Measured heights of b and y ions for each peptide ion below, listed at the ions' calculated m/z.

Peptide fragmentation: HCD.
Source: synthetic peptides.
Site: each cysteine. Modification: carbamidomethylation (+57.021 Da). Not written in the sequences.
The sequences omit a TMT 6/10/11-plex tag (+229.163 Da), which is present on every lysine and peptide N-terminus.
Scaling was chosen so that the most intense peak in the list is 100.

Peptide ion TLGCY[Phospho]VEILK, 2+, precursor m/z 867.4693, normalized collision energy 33
    (331.22, 59) [b1]
    (376.28, 100) [y1]
    (444.30, 62) [b2]
    (489.36, 48) [y2]
    (501.32, 22) [b3]
    (602.44, 29) [y3]
    (661.35, 11) [b4]
    (702.36, 3) [y9(2+)]
    (731.49, 21) [y4]
    (830.55, 10) [y5]
    (904.38, 10) [b5]
    (1003.45, 11) [b6]
    (1073.58, 5) [y6]
    (1132.49, 21) [b7]
    (1233.62, 6) [y7]
    (1245.58, 16) [b8]
    (1290.64, 24) [y8]
    (1358.66, 13) [b9]
    (1403.72, 9) [y9]

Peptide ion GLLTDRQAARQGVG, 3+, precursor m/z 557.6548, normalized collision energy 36
    (175.11, 5) [y2]
    (287.19, 5) [b1]
    (360.19, 2) [y4]
    (400.28, 22) [b2]
    (443.27, 31) [b6(2+)]
    (471.77, 100) [y9(2+)]
    (507.30, 5) [b7(2+)]
    (513.36, 29) [b3]
    (516.29, 4) [y5]
    (542.82, 7) [b8(2+)]
    (578.34, 13) [b9(2+)]
    (587.33, 18) [y6]
    (614.41, 11) [b4]
    (636.34, 6) [y12(2+)]
    (656.39, 8) [b10(2+)]
    (658.36, 22) [y7]
    (729.43, 43) [b5]
    (786.42, 25) [y8]

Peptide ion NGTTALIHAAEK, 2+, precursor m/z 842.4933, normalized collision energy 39
    (344.21, 17) [b1]
    (376.28, 49) [y1]
    (502.28, 16) [b3]
    (505.32, 19) [y2]
    (519.30, 12) [b8(2+)]
    (576.36, 36) [y3]
    (603.33, 18) [b4]
    (647.39, 49) [y4]
    (674.37, 69) [b5]
    (784.45, 58) [y5]
    (787.45, 100) [b6]
    (897.54, 26) [y6]
    (900.54, 61) [b7]
    (1010.62, 15) [y7]
    (1037.59, 28) [b8]
    (1108.63, 10) [b9]

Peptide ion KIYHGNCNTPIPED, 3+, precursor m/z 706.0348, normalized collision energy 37
    (134.04, 3) [y1]
    (263.09, 12) [y2]
    (294.22, 2) [b1(2+)]
    (350.76, 3) [b2(2+)]
    (360.14, 100) [y3]
    (432.29, 9) [b3(2+)]
    (500.82, 27) [b4(2+)]
    (529.33, 12) [b5(2+)]
    (586.35, 28) [b6(2+)]
    (587.43, 13) [b1]
    (666.37, 13) [b7(2+)]
    (700.51, 9) [b2]
    (723.39, 54) [b8(2+)]
    (773.91, 19) [b9(2+)]
    (822.44, 9) [b10(2+)]
    (863.58, 10) [b3]
    (878.98, 3) [b11(2+)]
    (1000.63, 6) [b4]
    (1057.66, 2) [b5]
    (1171.70, 3) [b6]

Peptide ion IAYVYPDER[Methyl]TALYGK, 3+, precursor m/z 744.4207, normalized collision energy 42
    (343.25, 81) [b1]
    (376.28, 22) [y1]
    (414.29, 100) [b2]
    (433.30, 61) [y2]
    (526.33, 16) [y7(2+)]
    (577.35, 97) [b3]
    (590.85, 79) [y8(2+)]
    (596.36, 58) [y3]
    (676.42, 63) [b4]
    (696.89, 4) [y10(2+)]
    (709.44, 21) [y4]
    (778.42, 3) [y11(2+)]
    (780.48, 17) [y5]
    (827.95, 3) [y12(2+)]
    (839.49, 29) [b5]
    (881.53, 17) [y6]
    (909.49, 2) [y13(2+)]
    (945.00, 5) [y14(2+)]
    (1051.57, 11) [b7]
    (1295.72, 2) [y9]
    (1392.77, 3) [y10]
    (1555.83, 2) [y11]

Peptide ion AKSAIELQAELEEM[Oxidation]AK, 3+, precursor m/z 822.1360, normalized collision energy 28
    (297.68, 3) [y3(2+)]
    (301.21, 2) [b1]
    (329.74, 3) [b2(2+)]
    (362.20, 4) [y4(2+)]
    (373.25, 2) [b3(2+)]
    (376.28, 45) [y1]
    (408.77, 12) [b4(2+)]
    (426.72, 2) [y5(2+)]
    (447.31, 48) [y2]
    (465.31, 20) [b5(2+)]
    (483.26, 8) [y6(2+)]
    (529.83, 58) [b6(2+)]
    (547.78, 2) [y7(2+)]
    (583.30, 2) [y8(2+)]
    (586.38, 53) [b7(2+)]
    (594.35, 25) [y3]
    (647.33, 1) [y9(2+)]
    (650.41, 97) [b8(2+)]
    (658.47, 1) [b2]
    (685.92, 68) [b9(2+)]
    (703.87, 1) [y10(2+)]
    (723.39, 32) [y4]
    (750.45, 100) [b10(2+)]
    (806.99, 39) [b11(2+)]
    (852.43, 27) [y5]
    (871.51, 25) [b12(2+)]
    (929.62, 3) [b5]
    (936.03, 12) [b13(2+)]
    (965.52, 12) [y6]
    (1009.55, 4) [b14(2+)]
    (1045.07, 2) [b15(2+)]
    (1058.66, 5) [b6]
    (1094.56, 6) [y7]
    (1165.60, 6) [y8]
    (1171.75, 4) [b7]
    (1293.66, 2) [y9]
    (1299.80, 2) [b8]

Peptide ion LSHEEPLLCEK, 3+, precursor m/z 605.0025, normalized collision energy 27
    (284.18, 9) [b3(2+)]
    (333.18, 16) [y3(2+)]
    (343.25, 1) [b1]
    (348.70, 29) [b4(2+)]
    (376.28, 23) [y1]
    (389.72, 10) [y4(2+)]
    (413.22, 97) [b5(2+)]
    (430.29, 3) [b2]
    (446.26, 2) [y5(2+)]
    (461.75, 100) [b6(2+)]
    (494.79, 92) [y6(2+)]
    (505.32, 36) [y2]
    (518.29, 100) [b7(2+)]
    (559.31, 2) [y7(2+)]
    (567.35, 11) [b3]
    (574.83, 29) [b8(2+)]
    (654.84, 7) [b9(2+)]
    (665.35, 74) [y3]
    (696.39, 10) [b4]
    (719.37, 2) [b10(2+)]
    (778.43, 33) [y4]
    (825.43, 37) [b5]
    (891.52, 5) [y5]
    (988.57, 13) [y6]
    (1035.57, 3) [b7]
    (1148.65, 2) [b8]

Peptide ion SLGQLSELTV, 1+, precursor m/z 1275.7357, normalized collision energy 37
    (219.13, 2) [y2]
    (317.20, 55) [b1]
    (430.29, 32) [b2]
    (487.31, 46) [b3]
    (615.37, 100) [b4]
    (728.45, 35) [b5]
    (815.48, 30) [b6]
    (944.53, 47) [b7]
    (1057.61, 11) [b8]
    (1158.66, 3) [b9]

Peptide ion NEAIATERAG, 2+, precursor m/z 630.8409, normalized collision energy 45
    (147.08, 9) [y2]
    (303.18, 35) [y3]
    (344.21, 34) [b1]
    (432.22, 8) [y4]
    (473.26, 62) [b2]
    (533.27, 7) [y5]
    (544.29, 100) [b3]
    (557.81, 6) [b8(2+)]
    (604.30, 15) [y6]
    (657.38, 53) [b4]
    (717.39, 6) [y7]
    (728.41, 34) [b5]
    (788.43, 20) [y8]
    (829.46, 8) [b6]
    (917.47, 10) [y9]